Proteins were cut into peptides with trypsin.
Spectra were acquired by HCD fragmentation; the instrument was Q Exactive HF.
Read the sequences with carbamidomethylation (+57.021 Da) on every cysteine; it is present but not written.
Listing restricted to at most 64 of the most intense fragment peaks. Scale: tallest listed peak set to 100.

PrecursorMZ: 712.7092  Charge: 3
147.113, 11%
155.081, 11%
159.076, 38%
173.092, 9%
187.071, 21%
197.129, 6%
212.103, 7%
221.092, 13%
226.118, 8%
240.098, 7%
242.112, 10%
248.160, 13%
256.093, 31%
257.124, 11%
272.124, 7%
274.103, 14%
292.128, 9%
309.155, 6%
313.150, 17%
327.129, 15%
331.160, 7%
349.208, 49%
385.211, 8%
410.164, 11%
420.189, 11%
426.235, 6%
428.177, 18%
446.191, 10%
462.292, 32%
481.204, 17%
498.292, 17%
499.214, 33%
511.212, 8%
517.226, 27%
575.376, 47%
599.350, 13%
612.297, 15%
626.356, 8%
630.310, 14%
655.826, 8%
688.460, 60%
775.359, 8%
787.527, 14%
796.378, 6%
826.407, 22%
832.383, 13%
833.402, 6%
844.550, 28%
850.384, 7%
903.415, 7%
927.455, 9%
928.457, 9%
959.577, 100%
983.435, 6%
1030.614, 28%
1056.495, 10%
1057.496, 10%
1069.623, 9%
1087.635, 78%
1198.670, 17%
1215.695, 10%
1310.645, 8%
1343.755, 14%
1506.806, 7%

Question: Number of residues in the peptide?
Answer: Number of residues: 22.

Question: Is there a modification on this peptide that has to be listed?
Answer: Yes: deamidation on N14.

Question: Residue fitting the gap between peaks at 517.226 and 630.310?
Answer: That is a gap of 113.084, so it matches leucine or isoleucine (L/I) (residue mass 113.084).

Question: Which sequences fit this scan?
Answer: DASATAIYGAQGAN[Deamidated]GVILITTK
Chance of being right: 0.99

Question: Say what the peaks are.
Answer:
- y1, 147.113
- internal AT-H2O, 155.081
- a2, 159.076
- internal AT, 173.092
- b2, 187.071
- internal YG, 221.092
- y2, 248.160
- b3-H2O, 256.093
- internal GAQ, 257.124
- internal N[Deamidated]GV, 272.124
- b3, 274.103
- internal YGA, 292.128
- b4-H2O, 327.129
- internal ASAT, 331.160
- y3, 349.208
- internal N[Deamidated]GVI, 385.211
- internal YGAQ, 420.189
- b5-H2O, 428.177
- b5, 446.191
- y4, 462.292
- b6-H2O, 499.214
- b6, 517.226
- y5, 575.376
- y12-H2O++, 599.350
- b7-H2O, 612.297
- b7, 630.310
- y6, 688.460
- b8-H2O, 775.359
- y7, 787.527
- b9-H2O, 832.383
- y8, 844.550
- b10-H2O, 903.415
- y9, 959.577
- y10, 1030.614
- y11-H2O, 1069.623
- y11, 1087.635
- y12-NH3, 1198.670
- y12, 1215.695
- y14, 1343.755
- y15, 1506.806

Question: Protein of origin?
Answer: TonB-dependent receptor, plug (PBR_0363, D8DY14), residues 236 to 257.

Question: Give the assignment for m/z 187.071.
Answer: m/z 187.071 represents b2, namely the first 2 residues (DA), charge 1+.

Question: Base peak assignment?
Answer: m/z 959.577 is assigned as y9, that is, the last 9 residues (NGVILITTK), charge 1+.